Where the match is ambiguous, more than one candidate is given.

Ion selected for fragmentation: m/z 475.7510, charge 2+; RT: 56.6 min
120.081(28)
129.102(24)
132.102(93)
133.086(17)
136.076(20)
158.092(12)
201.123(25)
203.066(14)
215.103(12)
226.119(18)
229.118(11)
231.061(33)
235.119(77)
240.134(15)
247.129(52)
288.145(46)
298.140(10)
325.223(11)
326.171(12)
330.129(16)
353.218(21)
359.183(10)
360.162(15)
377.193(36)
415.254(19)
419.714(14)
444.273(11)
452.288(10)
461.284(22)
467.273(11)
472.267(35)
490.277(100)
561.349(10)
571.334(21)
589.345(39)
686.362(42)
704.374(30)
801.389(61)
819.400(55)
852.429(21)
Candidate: HPAAIVDDL
Estimated confidence: very high, 99%
Error: +0.6 ppm
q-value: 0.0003
Residues the ladder does not order: H1-P2
Fragment assignments:
132.10	y1
203.07	DD-28 internal
215.10	VD internal
229.12	y2-18
231.06	DD internal
235.12	b2
240.13	PAA internal
247.13	y2
288.15	b3-18
330.13	VDD internal
353.22	PAAI internal
359.18	b4-18
377.19	b4
452.29	PAAIV internal
472.27	b5-18
490.28	b5
561.35	a6
571.33	b6-18
589.35	b6
686.36	b7-18
704.37	b7
801.39	b8-18
819.40	b8

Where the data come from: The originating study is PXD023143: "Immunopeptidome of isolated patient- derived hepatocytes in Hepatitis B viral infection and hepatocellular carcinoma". This sample is of Homo sapiens origin. Sample conditions: extract: HLA-I bound peptides (immunoprecipitation). No protease was added before measurement. Instrument and fragmentation method: Orbitrap Fusion Lumos, HCD.